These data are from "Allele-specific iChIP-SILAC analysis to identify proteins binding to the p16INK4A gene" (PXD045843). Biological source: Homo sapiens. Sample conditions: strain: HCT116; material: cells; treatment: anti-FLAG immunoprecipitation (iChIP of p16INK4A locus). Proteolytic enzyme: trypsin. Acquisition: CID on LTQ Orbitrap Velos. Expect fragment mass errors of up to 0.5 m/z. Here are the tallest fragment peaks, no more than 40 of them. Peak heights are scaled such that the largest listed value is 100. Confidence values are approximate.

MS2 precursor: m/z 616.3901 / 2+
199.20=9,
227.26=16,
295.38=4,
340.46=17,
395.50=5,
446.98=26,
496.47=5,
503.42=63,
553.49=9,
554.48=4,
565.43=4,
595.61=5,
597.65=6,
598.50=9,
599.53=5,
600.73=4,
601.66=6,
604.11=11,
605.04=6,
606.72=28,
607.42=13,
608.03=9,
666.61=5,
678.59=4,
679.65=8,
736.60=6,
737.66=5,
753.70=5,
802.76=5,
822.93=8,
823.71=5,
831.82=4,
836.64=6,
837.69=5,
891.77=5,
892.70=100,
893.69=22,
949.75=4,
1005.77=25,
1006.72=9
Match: LILPELGPVFK(+6), firm
Chemical formula: C55[13C]6H100N12O14 | Calculated mass: 1230.7683 Da | Precursor mass error: -2.2 ppm | Explained intensity: 68% | Cleavages seen: 5 of 10 | Organism: Homo sapiens | Precursor neutral mass: 1230.766 Da | Stretches of unproven order: P4-E5, P8-K11
Peak annotations:
y4: 496.47
y5: 553.49
y6: 666.61
y8: 892.70
y8^2: 446.98
y9: 1005.77
y9^2: 503.42
b2: 227.26
b3: 340.46
b6: 679.65
b7: 736.60
a2: 199.20
precursor-18^2: 607.42
y5 isotope: 554.48
y8 isotope: 893.69
y9 isotope: 1006.72